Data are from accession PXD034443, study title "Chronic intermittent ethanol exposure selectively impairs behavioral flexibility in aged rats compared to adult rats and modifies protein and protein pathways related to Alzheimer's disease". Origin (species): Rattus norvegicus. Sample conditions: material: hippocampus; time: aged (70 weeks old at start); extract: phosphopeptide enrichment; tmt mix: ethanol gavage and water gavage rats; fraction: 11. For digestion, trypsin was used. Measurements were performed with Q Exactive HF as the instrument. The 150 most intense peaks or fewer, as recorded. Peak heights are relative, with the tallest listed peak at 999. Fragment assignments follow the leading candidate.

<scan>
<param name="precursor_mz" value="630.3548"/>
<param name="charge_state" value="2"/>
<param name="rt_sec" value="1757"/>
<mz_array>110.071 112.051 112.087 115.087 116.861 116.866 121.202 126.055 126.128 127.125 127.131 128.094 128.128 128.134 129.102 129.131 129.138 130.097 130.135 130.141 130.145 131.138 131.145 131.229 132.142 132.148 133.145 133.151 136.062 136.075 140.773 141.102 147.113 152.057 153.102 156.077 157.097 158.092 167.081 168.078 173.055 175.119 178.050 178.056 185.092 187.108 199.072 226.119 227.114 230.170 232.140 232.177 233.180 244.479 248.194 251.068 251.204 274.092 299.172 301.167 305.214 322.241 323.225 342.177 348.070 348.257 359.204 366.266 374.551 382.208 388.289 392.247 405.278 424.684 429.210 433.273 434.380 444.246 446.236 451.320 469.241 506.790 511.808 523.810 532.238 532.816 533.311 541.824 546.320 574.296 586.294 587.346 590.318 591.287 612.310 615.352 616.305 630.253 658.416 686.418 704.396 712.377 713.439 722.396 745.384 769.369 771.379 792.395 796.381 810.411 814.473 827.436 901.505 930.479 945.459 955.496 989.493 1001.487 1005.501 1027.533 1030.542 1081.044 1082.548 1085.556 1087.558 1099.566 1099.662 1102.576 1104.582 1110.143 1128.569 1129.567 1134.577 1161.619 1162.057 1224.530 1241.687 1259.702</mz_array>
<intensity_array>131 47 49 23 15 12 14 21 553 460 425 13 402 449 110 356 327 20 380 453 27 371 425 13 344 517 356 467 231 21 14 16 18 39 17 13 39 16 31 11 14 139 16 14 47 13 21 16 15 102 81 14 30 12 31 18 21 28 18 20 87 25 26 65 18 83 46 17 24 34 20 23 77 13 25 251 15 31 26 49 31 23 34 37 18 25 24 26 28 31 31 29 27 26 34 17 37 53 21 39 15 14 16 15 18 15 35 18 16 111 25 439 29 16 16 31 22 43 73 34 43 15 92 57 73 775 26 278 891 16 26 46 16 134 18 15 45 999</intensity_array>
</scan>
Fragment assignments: 112.09: immonium R-NH3; 126.13: reporter; 127.13: reporter; 127.13: reporter; 128.13: reporter; 128.13: reporter; 129.13: reporter; 129.14: reporter; 130.14: reporter; 130.14: reporter; 130.15: reporter; 131.14: reporter; 131.15: reporter; 132.14: reporter; 132.15: reporter; 133.15: reporter; 133.15: reporter; 158.09: y1-NH3; 175.12: y1; 305.21: tag ion; 342.18: y3-NH3; 359.20: y3; 405.28: a1; 429.21: y4-NH3; 433.27: b1; 446.24: y4; 574.30: y5; 587.35: b3; 658.42: a4; 686.42: b4; 712.38: y7-H2O; 810.41: y8-NH3; 814.47: b5; 827.44: y8; 901.51: b6; 1259.70: precursor
Call: (tmtpro)-QPGVQSPSR
Confidence in the match: very high, 99%
Calculated mass: 1258.6954 Da
Error: -0.3 ppm
Matched intensity: 63%
Bond coverage: 6 of 8
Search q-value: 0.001
Protein match: Microtubule-associated protein 1B (Map1b, P15205)
Protein positions: 1065-1073
Species: Rattus norvegicus
Residues the ladder does not order: P2-G3, P7-S8